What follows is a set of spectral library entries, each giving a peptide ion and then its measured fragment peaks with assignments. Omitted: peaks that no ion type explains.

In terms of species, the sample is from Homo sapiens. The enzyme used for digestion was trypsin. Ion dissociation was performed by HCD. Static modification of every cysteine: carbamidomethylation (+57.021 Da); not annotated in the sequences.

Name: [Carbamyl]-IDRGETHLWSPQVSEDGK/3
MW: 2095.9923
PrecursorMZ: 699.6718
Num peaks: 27
147.113 100 y(1)
157.097 36 b(1)
159.092 78 W immonium
186.123 17 y(2)-H2O
204.133 60 y(2)
319.163 13 y(3)
325.188 17 PQV internal
412.217 17 SPQV internal
417.697 19 b(7)-H2O^2
425.180 16 GETH internal
426.701 64 b(7)^2
483.241 14 b(8)^2
535.239 40 y(5)
610.794 18 b(10)-H2O^2
614.288 20 b(5)
619.797 17 b(10)^2
634.299 30 y(6)
668.318 42 b(11)^2
668.826 45 b(11)^2+i
697.332 36 b(6)-H2O
715.339 64 b(6)
852.401 57 b(7)
859.405 61 y(8)
946.449 41 y(9)
965.485 13 b(8)
1132.530 20 y(10)
1133.560 14 b(9)-H2O
Est. probability: 99%

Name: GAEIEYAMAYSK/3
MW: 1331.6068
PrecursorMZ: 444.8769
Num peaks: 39
101.072 32 a(2)
102.056 29 E immonium
104.054 31 M immonium
129.066 31 b(2)
129.103 23 y(1)-H2O
130.087 13 y(1)-NH3
136.076 100 Y immonium
147.113 21 y(1)
175.090 12 AM-CO internal
201.087 8 AE internal
203.085 10 AM internal
207.113 14 YA-CO internal
215.139 23 EI-CO internal
216.135 11 y(2)-H2O
223.108 2 YS-CO internal
225.123 5 EI-H2O internal
234.145 46 y(2)
235.108 10 YA internal
243.135 14 EI internal
251.102 5 YS internal
258.109 23 b(3)
265.119 5 EY-CO internal
274.121 5 AMA internal
293.114 4 EY internal
322.140 4 AYS internal
354.167 3 EIE-H2O internal
366.149 5 YAM internal
371.193 7 b(4)
372.179 2 EIE internal
379.199 3 y(3)-H2O
397.209 28 y(3)
468.246 41 y(4)
500.236 7 b(5)
599.286 30 y(5)
663.299 3 b(6)
670.323 14 y(6)
734.336 2 b(7)
833.384 6 y(7)
962.422 2 y(8)
Est. probability: 99%